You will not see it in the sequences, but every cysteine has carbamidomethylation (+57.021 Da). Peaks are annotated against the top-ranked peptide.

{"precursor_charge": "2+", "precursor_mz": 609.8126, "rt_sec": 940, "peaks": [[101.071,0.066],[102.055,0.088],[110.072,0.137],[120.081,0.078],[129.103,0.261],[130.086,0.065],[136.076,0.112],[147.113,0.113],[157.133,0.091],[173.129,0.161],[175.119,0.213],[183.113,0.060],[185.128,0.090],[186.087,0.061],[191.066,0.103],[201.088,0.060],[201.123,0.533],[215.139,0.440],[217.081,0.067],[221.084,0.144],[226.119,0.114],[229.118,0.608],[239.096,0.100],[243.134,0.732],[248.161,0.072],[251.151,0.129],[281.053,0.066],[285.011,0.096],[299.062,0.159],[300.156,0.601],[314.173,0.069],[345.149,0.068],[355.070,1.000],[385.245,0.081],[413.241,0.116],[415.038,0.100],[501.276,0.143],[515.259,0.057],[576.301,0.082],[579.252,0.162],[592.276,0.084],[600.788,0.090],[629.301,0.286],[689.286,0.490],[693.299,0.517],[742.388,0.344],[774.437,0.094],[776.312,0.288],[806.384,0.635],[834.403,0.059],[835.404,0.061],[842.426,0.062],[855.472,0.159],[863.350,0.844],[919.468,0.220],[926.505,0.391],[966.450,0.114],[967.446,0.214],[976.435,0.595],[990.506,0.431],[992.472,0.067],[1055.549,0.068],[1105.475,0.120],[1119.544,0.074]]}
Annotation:
y1+ +R 175.119
y4+ +QM(ox)E 579.252
y5+ +N 693.299
y6+ +L 806.384
y7+ +L 919.468
y8+ +A 990.506
y9+ +E 1119.544
b2+ +VE 229.118
b3+ +A 300.156
b4+ +L 413.241
y4-CH4SO+ 515.259
y5-CH4SO+ 629.301
y6-CH4SO+ 742.388
y7-CH4SO+ 855.472
y8-CH4SO+ 926.505
y9-CH4SO+ 1055.549
a2+ 201.123
a4+ 385.245
int(EAL) 314.173
Q immonium 101.071
E immonium 102.055
Putative peptide: VEALLNQM(ox)ER - 99%
Mass error: +2.6 ppm
Intensity explained: 41%
Backbone bonds with an ion: 7 of 9
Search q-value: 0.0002
Source protein: Cell division protein ZapD (zapD, Q9KPE2)
Precursor neutral mass: 1217.611 Da

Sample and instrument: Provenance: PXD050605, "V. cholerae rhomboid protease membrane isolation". The sample under study is from Vibrio cholerae O1 biovar El Tor str. N16961. Conditions of this sample: strain: N16961; material: membrane fraction; fraction: gel band 10. Protease: trypsin. Acquisition was done on Orbitrap Fusion Lumos.